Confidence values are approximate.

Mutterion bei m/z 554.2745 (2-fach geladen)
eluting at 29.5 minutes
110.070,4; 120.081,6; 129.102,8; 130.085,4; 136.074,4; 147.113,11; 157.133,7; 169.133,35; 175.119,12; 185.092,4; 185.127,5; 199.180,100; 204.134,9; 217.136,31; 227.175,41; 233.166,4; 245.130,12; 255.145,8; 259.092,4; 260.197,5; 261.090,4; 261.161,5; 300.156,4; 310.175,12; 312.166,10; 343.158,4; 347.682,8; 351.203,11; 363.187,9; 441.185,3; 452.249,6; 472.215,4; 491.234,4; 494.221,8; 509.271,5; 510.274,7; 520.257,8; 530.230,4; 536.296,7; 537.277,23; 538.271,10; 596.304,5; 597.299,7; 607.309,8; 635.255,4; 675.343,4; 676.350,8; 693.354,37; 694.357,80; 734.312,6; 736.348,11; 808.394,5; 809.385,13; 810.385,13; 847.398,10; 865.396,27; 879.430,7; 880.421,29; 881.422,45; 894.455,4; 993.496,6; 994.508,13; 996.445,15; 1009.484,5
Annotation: none made
Candidate: no reliable match
Measured neutral mass: 1106.534 Da

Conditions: Sample organism: Bos taurus. Experimental condition: strain: Holstein; material: rumen epithelium. Peptides were produced with trypsin as the protease. Instrument: Q Exactive HF; fragmentation: HCD.